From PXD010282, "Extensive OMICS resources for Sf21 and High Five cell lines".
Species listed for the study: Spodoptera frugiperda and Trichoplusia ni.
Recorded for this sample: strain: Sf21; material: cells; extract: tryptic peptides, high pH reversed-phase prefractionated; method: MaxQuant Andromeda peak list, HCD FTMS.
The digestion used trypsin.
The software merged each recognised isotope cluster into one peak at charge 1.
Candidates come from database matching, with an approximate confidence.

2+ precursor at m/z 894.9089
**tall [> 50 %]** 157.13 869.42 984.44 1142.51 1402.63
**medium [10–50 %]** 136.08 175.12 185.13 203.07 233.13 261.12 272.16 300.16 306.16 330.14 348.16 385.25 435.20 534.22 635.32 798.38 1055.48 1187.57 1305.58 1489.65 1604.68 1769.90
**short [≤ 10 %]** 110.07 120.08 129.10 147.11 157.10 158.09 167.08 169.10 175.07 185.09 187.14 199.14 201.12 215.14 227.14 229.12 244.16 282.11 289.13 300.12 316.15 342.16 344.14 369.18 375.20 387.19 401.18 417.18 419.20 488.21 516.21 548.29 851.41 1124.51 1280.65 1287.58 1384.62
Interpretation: AIDSPYSADAYSIEMR (0.99)
PTMs: none | Molecular formula: C77H117N19O28S | Calculated mass: 1787.8036 Da | Mass error: -0.2 ppm | Intensity explained: 87% | Backbone bonds with an ion: 14 of 15 | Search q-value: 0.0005 | Observed mass: 1787.803 Da
Annotated peaks: 1402.63 y12; 1142.51 y10; 157.13 a2; 869.42 y7; 984.44 y8; 1055.48 y9; 1305.58 y11; 185.13 b2; 233.13 internal PY-CO; 306.16 y2; 798.38 y6; 300.16 b3; 175.12 y1; 635.32 y5; 203.07 internal DS; 136.08 Imm-Y; 261.12 internal PY; 348.16 internal SPY; 272.16 a3; 1604.68 y14; 1489.65 y13; 435.20 y3; 330.14 internal SPY-H2O; 534.22 internal PYSAD; 229.12 internal ID; 185.09 internal SP; 282.11 internal DSP-H2O; 387.19 b4; 1384.62 y12-H2O; 157.10 internal SP-CO; 300.12 internal DSP; 369.18 b4-H2O; 548.29 y4; 201.12 internal SI; 167.08 internal SP-H2O; 158.09 y1-NH3; 316.15 internal IDS; 175.07 internal DS-CO; 851.41 y7-H2O; 1124.51 y10-H2O; 289.13 y2-NH3